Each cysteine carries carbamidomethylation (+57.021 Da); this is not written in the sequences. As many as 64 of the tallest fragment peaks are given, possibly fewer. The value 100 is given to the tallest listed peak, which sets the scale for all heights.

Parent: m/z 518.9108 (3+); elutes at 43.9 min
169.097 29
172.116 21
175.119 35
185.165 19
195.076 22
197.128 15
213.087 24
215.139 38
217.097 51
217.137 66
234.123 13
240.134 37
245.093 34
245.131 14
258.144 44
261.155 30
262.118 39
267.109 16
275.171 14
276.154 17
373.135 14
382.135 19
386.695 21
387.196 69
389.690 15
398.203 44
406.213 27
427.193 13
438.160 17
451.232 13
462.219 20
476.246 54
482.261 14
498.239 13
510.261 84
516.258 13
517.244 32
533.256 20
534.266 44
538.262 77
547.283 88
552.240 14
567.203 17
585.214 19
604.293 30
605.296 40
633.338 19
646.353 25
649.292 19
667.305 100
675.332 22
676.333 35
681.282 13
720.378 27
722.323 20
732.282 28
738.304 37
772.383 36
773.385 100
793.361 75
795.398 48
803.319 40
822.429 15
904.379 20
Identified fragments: 275.17 = y2 +QK, 406.21 = y3 +M, 534.27 = y4 +Q, 633.34 = y5 +V, 552.24 = b5, 681.28 = b6 +E, 738.30 = b7 +G, 258.14 = y2-17, 516.26 = y4-18, 517.24 = y4-17, 904.38 = b9-18
Match: VDEHAEGPSVQMQK (prob. 90%)
Modified residues: none; Calculated monoisotopic mass: 1553.7144 Da; Error: -2.5 ppm; Share of listed intensity explained: 13%; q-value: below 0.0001; Order not shown by the fragments: V1-A5, P8-S9, Q13-K14

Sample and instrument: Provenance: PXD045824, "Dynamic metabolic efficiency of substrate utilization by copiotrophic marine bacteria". Species in the dataset: Alteromonas macleodii and Ruegeria pomeroyi DSS-3. Conditions of this sample: strain: DSS-3; material: cells; medium: acetate. Protein cleavage by trypsin. Mass spectrometer used: Orbitrap Fusion.